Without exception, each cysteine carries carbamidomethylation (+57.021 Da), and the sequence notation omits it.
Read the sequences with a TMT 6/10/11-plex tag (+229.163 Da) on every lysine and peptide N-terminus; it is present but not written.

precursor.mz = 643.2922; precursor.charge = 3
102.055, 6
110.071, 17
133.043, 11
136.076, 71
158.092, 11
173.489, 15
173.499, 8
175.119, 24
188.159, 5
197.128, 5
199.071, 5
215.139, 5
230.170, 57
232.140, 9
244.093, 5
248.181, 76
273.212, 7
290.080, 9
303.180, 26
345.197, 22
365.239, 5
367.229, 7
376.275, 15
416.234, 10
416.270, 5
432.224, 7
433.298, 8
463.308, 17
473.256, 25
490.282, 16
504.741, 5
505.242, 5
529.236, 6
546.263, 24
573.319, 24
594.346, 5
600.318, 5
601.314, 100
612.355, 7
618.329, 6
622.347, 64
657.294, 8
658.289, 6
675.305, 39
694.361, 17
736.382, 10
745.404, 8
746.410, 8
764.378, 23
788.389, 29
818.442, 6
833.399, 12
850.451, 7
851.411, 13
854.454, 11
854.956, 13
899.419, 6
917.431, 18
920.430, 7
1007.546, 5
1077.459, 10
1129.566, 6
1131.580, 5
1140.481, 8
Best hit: DAGQYSCEIENEAGR
Estimated probability: 99%
Next best: none close
Modifications: only the fixed ones
Formula: C75[13C]4H123N22[15N]O31S
Monoisotopic mass: 1926.8581 Da
Error: -1.7 ppm
Explained intensity: 60%
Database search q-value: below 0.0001
Stretches of unproven order: none
What each peak is:
102.055, 6 imm(E)
110.071, 17 ?
133.043, 11 imm(C(cam))
136.076, 71 imm(Y)
158.092, 11 y1-17
173.489, 15 ?
173.499, 8 ?
175.119, 24 y1
188.159, 5 ?
197.128, 5 ?
199.071, 5 ?
215.139, 5 ?
230.170, 57 intact tag
232.140, 9 y2
244.093, 5 EN internal
248.181, 76 ?
273.212, 7 ?
290.080, 9 CE internal
303.180, 26 y3
345.197, 22 b1
365.239, 5 ?
367.229, 7 ?
376.275, 15 ?
416.234, 10 b2
416.270, 5 ?
432.224, 7 y4
433.298, 8 ?
463.308, 17 ?
473.256, 25 b3
490.282, 16 ?
504.741, 5 ?
505.242, 5 ?
529.236, 6 y5-17
546.263, 24 y5
573.319, 24 a4
594.346, 5 ?
600.318, 5 ?
601.314, 100 b4
612.355, 7 ?
618.329, 6 ?
622.347, 64 ?
657.294, 8 y6-18
658.289, 6 ?
675.305, 39 y6
694.361, 17 ?
736.382, 10 a5
745.404, 8 ?
746.410, 8 ?
764.378, 23 b5
788.389, 29 y7
818.442, 6 ?
833.399, 12 b6-18
850.451, 7 ?
851.411, 13 b6
854.454, 11 ?
854.956, 13 ?
899.419, 6 y8-18
917.431, 18 y8
920.430, 7 ?
1007.546, 5 ?
1077.459, 10 y9
1129.566, 6 ?
1131.580, 5 ?
1140.481, 8 b8

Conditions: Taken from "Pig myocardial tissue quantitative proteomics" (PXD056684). Species sampled: Sus scrofa domesticus. Digest: trypsin. These are HCD spectra acquired on Orbitrap Fusion.